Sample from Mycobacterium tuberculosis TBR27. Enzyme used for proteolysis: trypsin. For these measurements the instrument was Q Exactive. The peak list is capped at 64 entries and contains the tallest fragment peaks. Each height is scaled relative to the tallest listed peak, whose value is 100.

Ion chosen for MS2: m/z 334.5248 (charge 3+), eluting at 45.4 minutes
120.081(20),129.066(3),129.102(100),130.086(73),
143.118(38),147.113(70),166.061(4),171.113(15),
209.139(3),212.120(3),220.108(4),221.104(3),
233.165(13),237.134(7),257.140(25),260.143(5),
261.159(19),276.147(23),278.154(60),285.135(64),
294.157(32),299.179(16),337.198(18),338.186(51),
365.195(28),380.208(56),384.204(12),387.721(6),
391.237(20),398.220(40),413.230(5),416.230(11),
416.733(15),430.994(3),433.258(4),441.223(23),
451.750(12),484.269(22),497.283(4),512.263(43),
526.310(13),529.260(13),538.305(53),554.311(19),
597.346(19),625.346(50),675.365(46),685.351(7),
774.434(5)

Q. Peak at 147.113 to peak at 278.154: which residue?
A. The step is 131.041; methionine (M) has residue mass 131.040 and matches it.

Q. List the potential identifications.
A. VAGVHFLMK
Confidence in the match: confident

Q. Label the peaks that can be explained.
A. 129.10 = y1-H2O; 130.09 = y1-NH3; 147.11 = y1; 285.14 = internal-HF; 278.15 = y2; 538.31 = y4; 338.19 = y5 2+; 675.37 = y5; 398.22 = internal-HFL; 143.12 = a2; 294.16 = internal-GVH; 365.20 = internal-AGVH; 257.14 = internal-HF-CO; 441.22 = internal-GVHF; 391.24 = y3; 120.08 = imm. F; 261.16 = internal-FL; 171.11 = b2; 529.26 = internal-HFLM; 233.17 = internal-FL-CO; 384.20 = internal-VHF; 451.75 = y8 2+; 416.23 = y7 2+; 237.13 = internal-VH; 387.72 = y6 2+; 260.14 = y2-H2O; 774.43 = y6; 497.28 = internal-VHFL; 129.07 = internal-AG; 209.14 = internal-VH-CO

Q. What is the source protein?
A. Dihydrolipoyl dehydrogenase (lpdC, P9WHH9), residues 94 to 102.

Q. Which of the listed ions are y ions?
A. y1, y2, y3, y4, y5, y6, y7 and y8.

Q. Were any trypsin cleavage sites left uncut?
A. No.